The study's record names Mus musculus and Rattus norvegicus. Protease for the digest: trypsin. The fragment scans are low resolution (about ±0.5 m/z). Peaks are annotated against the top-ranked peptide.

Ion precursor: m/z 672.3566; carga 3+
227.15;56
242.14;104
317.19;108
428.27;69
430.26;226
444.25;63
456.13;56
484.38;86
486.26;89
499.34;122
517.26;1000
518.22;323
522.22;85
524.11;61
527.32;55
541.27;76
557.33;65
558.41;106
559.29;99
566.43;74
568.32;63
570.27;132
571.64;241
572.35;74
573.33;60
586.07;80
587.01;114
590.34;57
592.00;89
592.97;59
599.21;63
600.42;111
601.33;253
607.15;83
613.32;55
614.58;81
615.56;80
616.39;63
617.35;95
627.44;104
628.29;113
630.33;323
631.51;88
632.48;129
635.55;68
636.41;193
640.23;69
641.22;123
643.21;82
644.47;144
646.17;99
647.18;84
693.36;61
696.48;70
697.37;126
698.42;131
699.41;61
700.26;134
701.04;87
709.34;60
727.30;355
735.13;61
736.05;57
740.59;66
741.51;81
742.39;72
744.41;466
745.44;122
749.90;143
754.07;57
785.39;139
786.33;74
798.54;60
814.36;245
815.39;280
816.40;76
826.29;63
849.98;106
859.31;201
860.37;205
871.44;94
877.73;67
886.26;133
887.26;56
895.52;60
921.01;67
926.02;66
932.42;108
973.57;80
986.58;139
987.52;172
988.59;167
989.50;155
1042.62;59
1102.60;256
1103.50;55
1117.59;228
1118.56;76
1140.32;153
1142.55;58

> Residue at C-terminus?
R, that is, arginine.

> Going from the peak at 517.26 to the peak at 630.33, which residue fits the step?
Delta = 113.07; match: leucine or isoleucine (L/I) (residue mass 113.08).

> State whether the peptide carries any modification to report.
None.

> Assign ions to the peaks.
317.19 [y3]; 430.26 [y4]; 517.26 [y5]; 630.33 [y6]; 744.41 [y7]; 815.39 [y8]; 973.57 [y10]; 428.27 [b4]; 628.29 [b6]; 727.30 [b7]; 814.36 [b8]; 456.13 [b9^2+]; 522.22 [b10^2+]; 693.36 [b14^2+]; 849.98 [b17^2+]; 921.01 [b19^2+]; 613.32 [y6-NH3]; 709.34 [b7-H2O]; 627.44 [b13-H2O^2+]; 749.90 [b15^2+ or y15-H2O^2+]; 518.22 [y5 isotope]; 631.51 [y6 isotope]; 745.44 [y7 isotope]; 816.40 [y8 isotope]

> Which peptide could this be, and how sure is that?
AKEVAEVSPMSAANISIAAR, probability 99%